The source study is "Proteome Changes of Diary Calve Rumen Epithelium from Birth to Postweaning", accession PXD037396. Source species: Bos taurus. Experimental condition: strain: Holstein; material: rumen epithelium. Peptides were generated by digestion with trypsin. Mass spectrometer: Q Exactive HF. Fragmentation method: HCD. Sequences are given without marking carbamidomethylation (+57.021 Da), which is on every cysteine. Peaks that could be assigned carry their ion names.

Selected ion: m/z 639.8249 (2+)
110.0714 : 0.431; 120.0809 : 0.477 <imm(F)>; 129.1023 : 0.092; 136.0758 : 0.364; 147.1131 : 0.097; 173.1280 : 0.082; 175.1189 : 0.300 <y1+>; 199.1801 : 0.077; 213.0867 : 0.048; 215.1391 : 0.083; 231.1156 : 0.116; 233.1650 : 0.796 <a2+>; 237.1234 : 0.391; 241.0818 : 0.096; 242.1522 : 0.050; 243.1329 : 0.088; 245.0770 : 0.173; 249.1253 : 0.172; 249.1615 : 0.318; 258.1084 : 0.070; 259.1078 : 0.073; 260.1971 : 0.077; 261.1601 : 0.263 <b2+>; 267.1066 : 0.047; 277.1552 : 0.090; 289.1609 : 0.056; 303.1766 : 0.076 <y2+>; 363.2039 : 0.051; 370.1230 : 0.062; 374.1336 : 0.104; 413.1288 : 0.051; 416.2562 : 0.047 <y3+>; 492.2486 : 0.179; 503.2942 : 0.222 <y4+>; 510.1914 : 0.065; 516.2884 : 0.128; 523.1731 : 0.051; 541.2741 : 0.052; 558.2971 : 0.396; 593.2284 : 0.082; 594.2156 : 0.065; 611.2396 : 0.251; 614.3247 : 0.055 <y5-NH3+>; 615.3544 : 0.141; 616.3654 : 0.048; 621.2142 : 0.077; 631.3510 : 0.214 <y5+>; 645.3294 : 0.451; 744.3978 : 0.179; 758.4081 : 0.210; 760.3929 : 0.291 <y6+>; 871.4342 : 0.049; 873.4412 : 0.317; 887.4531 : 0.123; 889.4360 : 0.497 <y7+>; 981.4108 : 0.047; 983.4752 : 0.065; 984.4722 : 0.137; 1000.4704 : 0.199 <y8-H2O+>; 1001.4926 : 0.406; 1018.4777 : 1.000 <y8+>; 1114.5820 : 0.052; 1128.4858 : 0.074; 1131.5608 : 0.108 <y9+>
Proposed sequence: FLEEEQSLQR, probable
Modifications: none
Monoisotopic mass: 1277.6252 Da
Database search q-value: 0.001
Species: Bos taurus
Neutral mass: 1277.635 Da